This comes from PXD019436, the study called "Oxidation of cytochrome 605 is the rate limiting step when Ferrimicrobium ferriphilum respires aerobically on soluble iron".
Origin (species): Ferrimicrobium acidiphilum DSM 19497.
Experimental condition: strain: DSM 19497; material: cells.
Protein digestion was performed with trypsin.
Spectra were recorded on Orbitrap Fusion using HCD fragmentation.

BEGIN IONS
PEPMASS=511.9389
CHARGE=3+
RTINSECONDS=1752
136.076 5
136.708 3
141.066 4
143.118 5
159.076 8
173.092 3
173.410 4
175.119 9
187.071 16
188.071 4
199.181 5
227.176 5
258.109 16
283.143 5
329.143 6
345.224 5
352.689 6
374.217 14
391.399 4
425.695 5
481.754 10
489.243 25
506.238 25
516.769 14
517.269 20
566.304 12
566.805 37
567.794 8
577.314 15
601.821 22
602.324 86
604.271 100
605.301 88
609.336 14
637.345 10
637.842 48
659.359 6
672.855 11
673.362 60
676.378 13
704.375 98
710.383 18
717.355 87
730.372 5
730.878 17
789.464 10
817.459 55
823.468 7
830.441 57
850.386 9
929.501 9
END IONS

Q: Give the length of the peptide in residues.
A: 13 residues in total.

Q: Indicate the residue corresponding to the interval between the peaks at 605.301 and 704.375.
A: Gap of 99.074 observed, consistent with residue mass 99.068 for valine (V).

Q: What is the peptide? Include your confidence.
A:
1. RGEYVVLLDDQAR (confidence 99%)

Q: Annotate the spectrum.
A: immonium Y 136.076, GE-CO internal 159.076, y1 175.119, GE internal 187.071, LL-CO internal 199.181, LL internal 227.176, b6^2 352.689, y3 374.217, y4 489.243, b4 506.238, a5 577.314, y5 604.271, b5 605.301, a6 676.378, b6 704.375, y6 717.355, a7 789.464, b7 817.459, y7 830.441, y8 929.501

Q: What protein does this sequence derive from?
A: Putative zinc ribbon domain protein (FEAC_15470, A0A0D8FU14), residues 133 to 145.

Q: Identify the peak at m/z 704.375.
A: The m/z 704.375 peak is b6, meaning the first 6 residues (RGEYVV), charge 1+.